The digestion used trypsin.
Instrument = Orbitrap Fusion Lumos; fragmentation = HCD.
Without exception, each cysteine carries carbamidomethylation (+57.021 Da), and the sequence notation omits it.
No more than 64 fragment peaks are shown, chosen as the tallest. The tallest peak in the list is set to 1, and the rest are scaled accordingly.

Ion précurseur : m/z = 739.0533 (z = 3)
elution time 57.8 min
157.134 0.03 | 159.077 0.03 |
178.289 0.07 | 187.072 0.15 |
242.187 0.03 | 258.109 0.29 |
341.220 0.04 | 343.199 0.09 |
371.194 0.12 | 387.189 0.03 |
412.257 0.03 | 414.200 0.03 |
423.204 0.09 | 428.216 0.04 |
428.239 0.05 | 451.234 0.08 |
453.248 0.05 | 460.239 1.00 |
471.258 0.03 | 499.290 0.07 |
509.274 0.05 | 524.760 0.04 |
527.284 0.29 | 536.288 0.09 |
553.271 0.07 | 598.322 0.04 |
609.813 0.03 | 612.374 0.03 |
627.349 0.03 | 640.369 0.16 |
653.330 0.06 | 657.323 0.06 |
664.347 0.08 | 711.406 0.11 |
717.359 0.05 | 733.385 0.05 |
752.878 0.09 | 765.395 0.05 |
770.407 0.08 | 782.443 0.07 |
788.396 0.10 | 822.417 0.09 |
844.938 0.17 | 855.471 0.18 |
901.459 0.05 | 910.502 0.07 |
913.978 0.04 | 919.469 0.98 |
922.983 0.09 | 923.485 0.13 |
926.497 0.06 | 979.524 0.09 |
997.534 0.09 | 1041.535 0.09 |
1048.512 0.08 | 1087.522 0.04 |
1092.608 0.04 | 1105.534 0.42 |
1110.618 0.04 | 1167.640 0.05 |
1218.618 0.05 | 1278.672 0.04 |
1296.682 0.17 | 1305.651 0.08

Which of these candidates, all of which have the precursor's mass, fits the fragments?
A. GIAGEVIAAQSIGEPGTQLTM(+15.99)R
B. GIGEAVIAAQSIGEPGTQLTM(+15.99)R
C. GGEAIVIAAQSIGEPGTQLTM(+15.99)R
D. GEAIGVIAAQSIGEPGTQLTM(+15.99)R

GEAIGVIAAQSIGEPGTQLTM(+15.99)R, labeled D. The b and y ion matches total 29 for A, 29 for B, 29 for C and 34 for D.

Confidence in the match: near certain, 99%
Labelled peaks:
  460.239 y8²⁺
  919.469 y8
  1105.534 y10
  258.109 b3
  527.284 b6
  855.471 y8-CH4SO
  1296.682 b14
  844.938 y16²⁺
  640.369 b7
  187.072 b2
  923.485 y18²⁺ isotope
  371.194 b4
  711.406 b8
  788.396 y15²⁺
  752.878 y14²⁺
  343.199 a4
  922.983 y18²⁺
  423.204 y3
  979.524 y19²⁺
  1041.535 y10-CH4SO
  822.417 y7
  536.288 y4
  997.534 b11
  1048.512 y9
  451.234 y8-H2O²⁺
  664.347 y5
  1305.651 y12
  910.502 b10
  499.290 a6
  782.443 b9
  553.271 y10²⁺
  653.330 y12²⁺
  509.274 b6-H2O
  717.359 y13²⁺
  428.239 y8-CH4SO²⁺
  901.459 y8-H2O
  1218.618 y11
  733.385 prec-NH3³⁺
  765.395 y6
  1167.640 b13
  1087.522 y10-H2O
  1092.608 b12-H2O
  1278.672 b14-H2O
  913.978 y18-H2O²⁺
  1110.618 b12
  341.220 internal-AIGV
  524.760 y9²⁺
  598.322 internal-PGTQLT
  428.216 b5
  609.813 y11²⁺
  159.077 a2
  612.374 a7
  387.189 internal-SIGE